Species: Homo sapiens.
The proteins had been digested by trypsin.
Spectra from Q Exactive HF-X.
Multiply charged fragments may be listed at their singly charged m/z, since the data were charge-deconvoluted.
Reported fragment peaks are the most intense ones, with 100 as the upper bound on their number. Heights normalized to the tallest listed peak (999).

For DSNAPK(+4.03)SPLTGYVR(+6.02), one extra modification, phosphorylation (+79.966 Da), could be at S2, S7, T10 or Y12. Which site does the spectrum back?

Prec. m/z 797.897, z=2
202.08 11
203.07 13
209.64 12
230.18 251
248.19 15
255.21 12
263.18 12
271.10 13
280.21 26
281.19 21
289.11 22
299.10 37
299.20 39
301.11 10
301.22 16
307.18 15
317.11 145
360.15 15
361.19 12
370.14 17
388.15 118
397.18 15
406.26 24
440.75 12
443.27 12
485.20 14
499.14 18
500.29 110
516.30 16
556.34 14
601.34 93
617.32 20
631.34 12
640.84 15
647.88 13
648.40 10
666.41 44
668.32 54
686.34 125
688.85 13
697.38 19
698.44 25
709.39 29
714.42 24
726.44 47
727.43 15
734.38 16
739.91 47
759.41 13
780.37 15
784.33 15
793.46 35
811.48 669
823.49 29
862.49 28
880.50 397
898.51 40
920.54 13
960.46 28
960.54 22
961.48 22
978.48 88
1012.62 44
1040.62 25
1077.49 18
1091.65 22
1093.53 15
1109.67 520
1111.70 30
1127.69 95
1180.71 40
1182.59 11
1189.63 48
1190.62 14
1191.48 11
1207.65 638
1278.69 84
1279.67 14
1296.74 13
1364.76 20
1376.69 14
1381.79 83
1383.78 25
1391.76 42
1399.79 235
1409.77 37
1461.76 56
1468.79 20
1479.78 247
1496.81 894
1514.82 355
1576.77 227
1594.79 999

The peptide is DSNAPK(+4.03)S(+79.97)PLTGYVR(+6.02); the site is S7. On the basis of y5 at 601.34, y6 at 714.42 and y7 at 811.48, the site that fits is S7, not T10. Supporting ion data: b3 at 317.11, b4 at 388.15 and y10 at 1207.65. Fit: S7, not S2. The site that agrees with y4 at 500.29, y5 at 601.34 and y7 at 811.48 is S7 and not Y12.

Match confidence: very high
Peaks accounted for: 1594.79: precursor, 811.48: y7, 1207.65: y10, 1109.67: y10-H3PO4, 880.50: y8-H3PO4, 230.18: internal PK(+4.03), 1479.78: y13, 317.11: b3, 686.34: b7-H3PO4, 388.15: b4, 500.29: y4, 601.34: y5, 978.48: y8, 1278.69: y11, 1381.79: y13-H3PO4, 1461.76: y13-H2O, 1189.63: y10-H2O, 1012.62: y9-H3PO4, 1180.71: y11-H3PO4, 299.10: b3-H2O, 793.46: y7-H2O, 960.46: y8-H2O, 280.21: y2, 714.42: y6, 289.11: a3, 617.32: b6, 1077.49: b10-H2O, 370.14: b4-H2O, 301.22: internal APK(+4.03), 784.33: b7, 397.18: internal PK(+4.03)S(+79.97), 360.15: a4, 485.20: b5, 1190.62: y10-NH3, 203.07: b2, 647.88: y12-H3PO4++, 263.18: y2-NH3, 440.75: y8-H3PO4++, 631.34: internal PLTGYV, 443.27: y3, 202.08: internal SN